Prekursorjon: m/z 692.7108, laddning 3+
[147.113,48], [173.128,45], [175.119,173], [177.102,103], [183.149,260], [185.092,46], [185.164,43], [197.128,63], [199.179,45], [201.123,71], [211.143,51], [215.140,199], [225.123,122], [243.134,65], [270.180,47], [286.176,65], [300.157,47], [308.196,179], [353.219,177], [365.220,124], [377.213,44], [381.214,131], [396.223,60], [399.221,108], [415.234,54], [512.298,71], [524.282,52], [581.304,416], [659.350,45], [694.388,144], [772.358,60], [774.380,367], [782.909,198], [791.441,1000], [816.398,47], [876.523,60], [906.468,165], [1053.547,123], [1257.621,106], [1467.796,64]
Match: EIGVLPPIGFFDPLGFTTR (confident)
PTMs: none
Elemental formula: C100H150N22O26
Mass error: +0.7 ppm
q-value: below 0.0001
Taxon: Phaeodactylum tricornutum
Peak identities: 175.12 [y1 +R] | 377.21 [y3 +TT] | 524.28 [y4 +F] | 581.30 [y5 +G] | 694.39 [y6 +L] | 791.44 [y7 +P] | 396.22 [y7(2+)] | 906.47 [y8 +D] | 1053.55 [y9 +F] | 1257.62 [y11 +GF] | 782.91 [y14(2+) +PPI] | 243.13 [b2 +EI] | 300.16 [b3 +G] | 399.22 [b4 +V] | 876.52 [b9] | 225.12 [b2-18] | 381.21 [b4-18] | 215.14 [a2] | 183.15 [LP-28 internal] | 211.14 [LP internal] | 270.18 [IGV internal] | 308.20 [LPP internal] | 365.22 [PPIG internal] | 415.23 [PIGF internal] | 659.35 [PPIGFF internal]

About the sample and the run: Organism of origin: Phaeodactylum tricornutum. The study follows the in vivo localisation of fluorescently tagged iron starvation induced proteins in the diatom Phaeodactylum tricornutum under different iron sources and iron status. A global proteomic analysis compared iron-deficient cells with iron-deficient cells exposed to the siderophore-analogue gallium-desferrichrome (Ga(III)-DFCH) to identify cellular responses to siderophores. Experimental condition: material: cells. The proteins were cleaved with trypsin. Measurements were performed with Q Exactive Plus as the instrument.